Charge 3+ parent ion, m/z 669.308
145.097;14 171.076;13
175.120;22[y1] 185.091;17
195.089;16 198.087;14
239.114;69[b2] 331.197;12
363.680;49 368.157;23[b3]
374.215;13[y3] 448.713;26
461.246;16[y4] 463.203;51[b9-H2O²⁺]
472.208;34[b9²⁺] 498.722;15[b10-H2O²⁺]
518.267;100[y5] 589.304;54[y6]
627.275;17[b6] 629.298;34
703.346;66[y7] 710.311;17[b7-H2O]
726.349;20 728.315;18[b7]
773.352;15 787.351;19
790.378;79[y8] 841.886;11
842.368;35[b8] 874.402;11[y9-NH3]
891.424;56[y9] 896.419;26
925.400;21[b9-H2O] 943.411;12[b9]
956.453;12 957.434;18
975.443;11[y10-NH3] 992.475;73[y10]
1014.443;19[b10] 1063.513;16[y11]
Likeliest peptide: THETGTTNTATTSNAGSAQR 99%
PTMs: none
Formula: C77H128N28O35
Theoretical neutral mass: 2004.9097 Da
Intensity explained: 73%
Bonds covered: 15 of 19
Species: Homo sapiens
Observed mass: 2004.902 Da
Residues the ladder does not order: T1-H2, T4-T6, A18-Q19

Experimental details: The sample originates from Homo sapiens. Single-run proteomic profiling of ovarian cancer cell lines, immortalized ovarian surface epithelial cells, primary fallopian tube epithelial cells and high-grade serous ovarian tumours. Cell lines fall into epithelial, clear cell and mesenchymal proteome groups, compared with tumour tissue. Experimental condition: material: cell line; strain: PEO4. Ion dissociation was performed by HCD.